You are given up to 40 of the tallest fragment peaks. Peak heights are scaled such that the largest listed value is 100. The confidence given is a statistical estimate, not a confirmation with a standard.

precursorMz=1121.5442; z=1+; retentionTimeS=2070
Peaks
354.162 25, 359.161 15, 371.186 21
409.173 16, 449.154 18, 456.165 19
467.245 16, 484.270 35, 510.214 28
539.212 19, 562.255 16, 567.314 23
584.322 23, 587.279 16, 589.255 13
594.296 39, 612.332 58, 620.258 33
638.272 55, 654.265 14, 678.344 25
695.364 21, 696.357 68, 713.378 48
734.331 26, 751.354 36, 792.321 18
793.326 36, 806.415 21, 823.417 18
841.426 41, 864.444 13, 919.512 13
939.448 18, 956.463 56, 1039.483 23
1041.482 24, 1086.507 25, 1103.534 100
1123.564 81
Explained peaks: y3 +QDF (409.173) | y4 +T (510.214) | y5 +Q (638.272) | y6 +L (751.354) | y7 +L (864.444) | b3 +QEL (371.186) | b4 +L (484.270) | b5 +Q (612.332) | b6 +T (713.378) | b7 +Q (841.426) | b8 +D (956.463) | y5-18 (620.258) | y6-17 (734.331) | b4-17 (467.245) | b6-18 (695.364) | b6-17 (696.357) | b7-18 (823.417) | b8-17 (939.448) | parent-18 (1103.534)
Candidate peptides: {"QELLQTQDF": "confident"}
Modifications: none; Molecular formula: C49H76N12O18; Theoretical neutral mass: 1120.5401 Da; Mass error: -2.8 ppm; Share of listed intensity explained: 58%; Cleavages seen: 7 of 8; Protein match: EH domain-containing protein 1 (EHD1, Q9H4M9); Location: 360-368; Species: Homo sapiens

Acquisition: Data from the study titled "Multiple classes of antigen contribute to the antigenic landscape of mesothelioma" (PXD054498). The specimen is from Homo sapiens. Digestion protocol: none (no protease). Instrument = Bruker Daltonics timsTOF series.